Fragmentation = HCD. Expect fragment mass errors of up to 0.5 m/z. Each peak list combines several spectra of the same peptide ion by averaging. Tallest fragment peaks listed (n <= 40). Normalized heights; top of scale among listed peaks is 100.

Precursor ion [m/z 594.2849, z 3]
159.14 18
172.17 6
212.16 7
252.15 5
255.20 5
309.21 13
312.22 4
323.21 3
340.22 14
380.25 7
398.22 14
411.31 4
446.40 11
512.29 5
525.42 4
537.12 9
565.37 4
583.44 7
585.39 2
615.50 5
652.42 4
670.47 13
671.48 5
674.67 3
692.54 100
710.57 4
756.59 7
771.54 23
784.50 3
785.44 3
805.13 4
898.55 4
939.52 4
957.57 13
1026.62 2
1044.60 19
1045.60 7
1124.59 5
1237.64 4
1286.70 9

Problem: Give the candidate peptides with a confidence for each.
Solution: DGPGAPGGQSWTSHWLK
Certainty: 99%
Runners-up: none found

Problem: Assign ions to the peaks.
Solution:
446.40  y3+
583.44  y4+
670.47  y5+
771.54  y6+
957.57  y7+
1044.60  y8+
615.50  y10++
1286.70  y11+
692.54  y12++
756.59  y14++
805.13  y15++
537.12  y15+++
398.22  b5+
565.37  y4-H2O+
652.42  y5-H2O+
939.52  y7-H2O+
1026.62  y8-H2O+
252.15  b3-H2O+
309.21  b4-H2O+
380.25  b5-H2O+
159.14  imm(W)
671.48  y5+ 13C
1045.60  y8+ 13C